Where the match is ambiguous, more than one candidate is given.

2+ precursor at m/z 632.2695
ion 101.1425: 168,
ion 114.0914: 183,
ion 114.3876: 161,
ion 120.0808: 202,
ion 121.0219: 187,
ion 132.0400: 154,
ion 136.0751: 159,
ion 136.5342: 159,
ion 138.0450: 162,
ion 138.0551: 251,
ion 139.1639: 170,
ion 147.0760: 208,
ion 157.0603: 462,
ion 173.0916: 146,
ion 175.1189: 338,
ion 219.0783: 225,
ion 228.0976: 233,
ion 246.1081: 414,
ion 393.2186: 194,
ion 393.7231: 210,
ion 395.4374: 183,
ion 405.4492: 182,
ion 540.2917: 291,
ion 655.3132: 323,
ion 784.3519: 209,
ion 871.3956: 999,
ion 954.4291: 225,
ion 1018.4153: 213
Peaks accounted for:
175.12  y1 +R
393.22  y3 +AF
540.29  y4 +F
655.31  y5 +D
784.35  y6 +E
871.40  y7 +S
1018.42  y8 +M(ox)
246.11  b3 +SSA
954.43  y8-CH4SO
157.06  b2-H2O
228.10  b3-H2O
147.08  a2
219.08  AM(ox) internal
120.08  Imm-F
Peptide call: SSAM(ox)SEDFAFR
Certainty: confident
Mods: oxidation on M4 | Theoretical neutral mass: 1262.5238 Da | Matched intensity: 65% | Bonds covered: 7 of 10 | Observed mass: 1262.524 Da | Termini: one end was not made by the enzyme

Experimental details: Species in the dataset: Physcomitrium patens and Arabidopsis thaliana. The proteins had been digested by trypsin. What were the spectra measured on? Q Exactive.